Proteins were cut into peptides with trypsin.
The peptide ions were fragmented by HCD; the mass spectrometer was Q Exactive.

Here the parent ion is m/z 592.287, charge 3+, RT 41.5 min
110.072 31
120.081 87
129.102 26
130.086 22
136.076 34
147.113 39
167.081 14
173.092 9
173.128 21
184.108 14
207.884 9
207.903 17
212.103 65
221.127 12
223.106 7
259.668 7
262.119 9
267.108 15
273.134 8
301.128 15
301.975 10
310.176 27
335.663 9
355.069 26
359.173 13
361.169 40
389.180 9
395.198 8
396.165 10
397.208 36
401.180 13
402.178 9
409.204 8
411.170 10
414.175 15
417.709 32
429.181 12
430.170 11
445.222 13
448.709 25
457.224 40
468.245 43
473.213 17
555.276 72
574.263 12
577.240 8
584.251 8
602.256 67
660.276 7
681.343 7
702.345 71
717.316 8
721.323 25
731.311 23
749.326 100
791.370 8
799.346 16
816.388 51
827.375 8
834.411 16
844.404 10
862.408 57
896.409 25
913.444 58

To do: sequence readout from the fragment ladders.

Given a precursor m/z of 592.287 and a charge of 3+, the neutral mass equals 1773.839 Da.

Here is the y series, read from the C-terminus and starting from water plus a proton (19.018):
y1 147.113: +128.095 = K
y2 310.176: +163.063 = Y
y3 397.208: +87.032 = S
y4 468.245: +71.037 = A
y5 555.276: +87.031 = S
y6 702.345: +147.069 = F
y7 816.388: +114.043 = N
y8 913.444: +97.056 = P
From the last y ion to the whole peptide (MH+): 861.40 = a gap, left open

b series read N-terminus first; origin at a proton (1.007):
b2 173.092: +172.085 = a gap that could be A + T
b4 473.213: +300.121 = a gap that could be H + Y, or N + W
b5 602.256: +129.043 = E
b6 749.326: +147.070 = F
b7 862.408: +113.082 = L/I

Together the steps give [gap 172.085][gap 300.121]EFLPNFSASYK, with each open stretch written as its mass. Any L could be I.

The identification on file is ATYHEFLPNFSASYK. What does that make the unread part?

The gap of 172.085 is AT, calculated 172.085.
The gap of 300.121 is YH, calculated 300.122.
The whole peptide comes to 1773.836 Da, against 1773.839 measured.

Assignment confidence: near certain
Marked peaks:
immonium H 110.072
immonium F 120.081
y1-18 129.102
y1-17 130.086
immonium Y 136.076
y1 147.113
b2 173.092
int. PN-28 184.108
int. PN 212.103
int. NF 262.119
int. HE 267.108
int. YH-28 273.134
int. YH 301.128
y2 310.176
int. PNF 359.173
int. HEF-18 396.165
y3 397.208
int. TYH 402.178
int. HEF 414.175
int. YHE 430.170
a4 445.222
y8-17^2 448.709
y8^2 457.224
y4 468.245
b4 473.213
y5 555.276
a5 574.263
int. YHEF 577.240
b5-18 584.251
b5 602.256
y6 702.345
b6-18 731.311
b6 749.326
y7 816.388
a7 834.411
b7-18 844.404
b7 862.408
y8-17 896.409
y8 913.444